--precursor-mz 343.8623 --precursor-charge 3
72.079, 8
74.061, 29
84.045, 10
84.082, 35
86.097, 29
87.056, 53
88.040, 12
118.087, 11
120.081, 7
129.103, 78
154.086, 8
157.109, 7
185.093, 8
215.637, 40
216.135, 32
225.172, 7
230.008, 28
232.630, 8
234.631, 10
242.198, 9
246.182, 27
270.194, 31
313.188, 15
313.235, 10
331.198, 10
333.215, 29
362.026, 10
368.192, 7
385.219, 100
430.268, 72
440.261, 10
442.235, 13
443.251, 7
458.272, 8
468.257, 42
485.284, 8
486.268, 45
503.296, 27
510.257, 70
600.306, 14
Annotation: y1 (118.09), y2 (246.18), y3 (333.22), y4 (430.27), y4²⁺ (215.64), b2 (270.19), b3 (385.22), b4 (486.27), b5 (600.31), b3-NH3 (368.19), b4-H2O (468.26), b4-H2O²⁺ (234.63), a2 (242.20), a4 (458.27), internal PS (185.09), internal SK (216.14), internal PSK (313.19), imm V (72.08), imm T (74.06), imm K-NH3 (84.08), imm L/I (86.10), imm N (87.06), imm D (88.04)
Peptide: RLDTNPSKV (99%)
PTMs: none
Intensity explained: 68%
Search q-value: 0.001
Protein match: Probable E3 ubiquitin-protein ligase HERC3 (HERC3, Q15034)
Taxon: Homo sapiens

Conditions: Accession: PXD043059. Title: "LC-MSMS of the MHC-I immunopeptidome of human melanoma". The sample is from Homo sapiens. Enzyme: none (no digestion step). What were the spectra measured on? orbitrap.